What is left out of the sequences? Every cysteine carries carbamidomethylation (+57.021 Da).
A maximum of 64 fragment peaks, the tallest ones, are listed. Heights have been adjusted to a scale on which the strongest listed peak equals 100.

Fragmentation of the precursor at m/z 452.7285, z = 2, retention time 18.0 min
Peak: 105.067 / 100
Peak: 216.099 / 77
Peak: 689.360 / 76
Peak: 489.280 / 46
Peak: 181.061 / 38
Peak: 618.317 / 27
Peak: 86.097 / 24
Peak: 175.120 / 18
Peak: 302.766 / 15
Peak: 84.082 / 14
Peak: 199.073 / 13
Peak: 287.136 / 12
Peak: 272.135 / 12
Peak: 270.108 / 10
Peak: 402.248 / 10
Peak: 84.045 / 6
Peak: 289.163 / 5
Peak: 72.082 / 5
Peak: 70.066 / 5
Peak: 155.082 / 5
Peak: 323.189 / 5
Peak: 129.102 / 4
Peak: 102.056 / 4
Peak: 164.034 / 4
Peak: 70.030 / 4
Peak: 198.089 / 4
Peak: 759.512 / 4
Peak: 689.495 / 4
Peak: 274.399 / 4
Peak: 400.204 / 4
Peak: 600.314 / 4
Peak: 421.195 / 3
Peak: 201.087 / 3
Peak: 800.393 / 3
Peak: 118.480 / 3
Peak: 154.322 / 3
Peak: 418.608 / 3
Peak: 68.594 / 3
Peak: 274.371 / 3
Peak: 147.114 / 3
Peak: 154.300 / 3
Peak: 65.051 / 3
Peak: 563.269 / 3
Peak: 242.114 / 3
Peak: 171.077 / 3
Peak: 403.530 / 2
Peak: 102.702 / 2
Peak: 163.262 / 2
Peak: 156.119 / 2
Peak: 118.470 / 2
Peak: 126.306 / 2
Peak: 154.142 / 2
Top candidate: SQAESINR
P(correct): 0.99
Competing matches: -
Precursor error: +1.6 ppm
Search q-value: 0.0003
Protein match: Endoplasmic reticulum transmembrane protein (Dmel\CG13887, Q9W0M4)
Position in protein: 195-202
Taxon: Drosophila melanogaster
Order not fixed by the main ion series: S1-Q2
Peak labels:
84.045: immonium E-H2O
86.097: immonium L/I
102.056: immonium E
175.120: y1
198.089: b2-H2O
199.073: b2-NH3
201.087: internal-AE
216.099: b2
270.108: b3-NH3
272.135: y2-NH3
287.136: b3
289.163: y2
400.204: y7-H2O++
402.248: y3
489.280: y4
600.314: y5-H2O
618.317: y5
689.360: y6
800.393: y7-NH3

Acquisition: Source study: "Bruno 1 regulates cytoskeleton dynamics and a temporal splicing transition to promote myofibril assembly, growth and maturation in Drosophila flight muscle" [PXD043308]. This sample is of Drosophila melanogaster origin. Sample details: material: flight muscle. Proteins were cut into peptides with trypsin. The spectra come from Q Exactive HF, and fragmentation was by HCD.